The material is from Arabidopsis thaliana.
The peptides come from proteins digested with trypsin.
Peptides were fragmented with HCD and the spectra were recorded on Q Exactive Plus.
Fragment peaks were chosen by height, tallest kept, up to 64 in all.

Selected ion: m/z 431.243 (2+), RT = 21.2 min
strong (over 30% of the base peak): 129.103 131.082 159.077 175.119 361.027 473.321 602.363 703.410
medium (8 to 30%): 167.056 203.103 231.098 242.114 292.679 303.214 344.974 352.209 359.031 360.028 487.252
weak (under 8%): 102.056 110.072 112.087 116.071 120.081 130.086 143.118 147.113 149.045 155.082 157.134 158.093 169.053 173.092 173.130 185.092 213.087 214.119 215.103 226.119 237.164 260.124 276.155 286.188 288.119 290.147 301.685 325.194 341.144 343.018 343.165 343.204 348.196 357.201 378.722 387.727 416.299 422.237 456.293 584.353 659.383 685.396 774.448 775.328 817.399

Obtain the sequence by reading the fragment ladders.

Charge 2+ and m/z 431.243 put the neutral mass of the precursor at 860.471 Da.

y series (read from the C-terminus; start 19.018, water plus a proton):
y1 175.119: +156.101 = R
y2 303.214: +128.095 = K
y3 416.299: +113.085 = L/I
y4 473.321: +57.022 = G
y5 602.363: +129.042 = E
y6 703.410: +101.047 = T
y7 774.448: +71.038 = A
Taking the last y ion from MH+ leaves 87.03 = S

Reading the b ions from the N-terminus, with a proton (1.007) as the start:
b2 159.077: +158.070 = a gap, perhaps A + S, or G + T
b3 260.124: +101.047 = T

The peptide that matches is SATEGLKR, with a calculated mass of 860.472 Da. Note that the steps do not separate L from I.

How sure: 0.99
Explained peaks: 102.06 [immonium E] | 112.09 [immonium R-NH3] | 131.08 [a2] | 155.08 [int AT-H2O] | 158.09 [y1-NH3] | 159.08 [b2] | 173.09 [int AT] | 175.12 [y1] | 203.10 [int TE-CO] | 213.09 [int TE-H2O] | 231.10 [int TE] | 237.16 [y4++] | 242.11 [b3-H2O] | 260.12 [b3] | 286.19 [y2-NH3] | 288.12 [int TEG] | 292.68 [y5-H2O++] | 301.69 [y5++] | 303.21 [y2] | 343.20 [y6-H2O++] | 352.21 [y6++] | 378.72 [y7-H2O++] | 387.73 [y7++] | 416.30 [y3] | 422.24 [p-H2O++] | 456.29 [y4-NH3] | 473.32 [y4] | 584.35 [y5-H2O] | 602.36 [y5] | 685.40 [y6-H2O] | 703.41 [y6] | 774.45 [y7]